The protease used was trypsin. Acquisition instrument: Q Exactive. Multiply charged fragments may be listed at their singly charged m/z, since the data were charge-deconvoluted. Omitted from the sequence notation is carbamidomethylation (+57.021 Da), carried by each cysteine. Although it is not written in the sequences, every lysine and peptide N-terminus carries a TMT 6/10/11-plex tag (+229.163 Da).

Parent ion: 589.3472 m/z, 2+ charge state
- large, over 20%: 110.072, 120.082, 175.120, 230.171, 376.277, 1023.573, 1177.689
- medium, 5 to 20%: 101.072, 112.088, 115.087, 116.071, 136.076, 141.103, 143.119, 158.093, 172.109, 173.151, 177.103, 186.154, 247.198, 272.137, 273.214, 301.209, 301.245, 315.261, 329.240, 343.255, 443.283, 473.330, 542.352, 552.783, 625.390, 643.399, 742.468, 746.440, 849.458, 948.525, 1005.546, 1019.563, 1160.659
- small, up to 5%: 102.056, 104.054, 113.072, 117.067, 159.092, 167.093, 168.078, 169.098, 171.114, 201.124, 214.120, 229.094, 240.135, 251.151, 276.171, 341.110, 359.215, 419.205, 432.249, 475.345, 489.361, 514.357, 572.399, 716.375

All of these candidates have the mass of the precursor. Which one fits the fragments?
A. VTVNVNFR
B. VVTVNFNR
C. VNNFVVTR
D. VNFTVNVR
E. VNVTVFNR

Pick E, VNVTVFNR. b and y ions that find a matching peak: 5 for A, 4 for B, 5 for C, 4 for D and 7 for E.

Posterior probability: 0.99
Marked peaks: immonium R-NH3 = 112.088, immonium F = 120.082, y1-NH3 = 158.093, y1 = 175.120, tag ion = 230.171, y2-NH3 = 272.137, a1 = 301.245, b1 = 329.240, y3-NH3 = 419.205, b2 = 443.283, a3 = 514.357, b3 = 542.352, b4-H2O = 625.390, b4 = 643.399, b5 = 742.468, y7 = 849.458, parent = 1177.689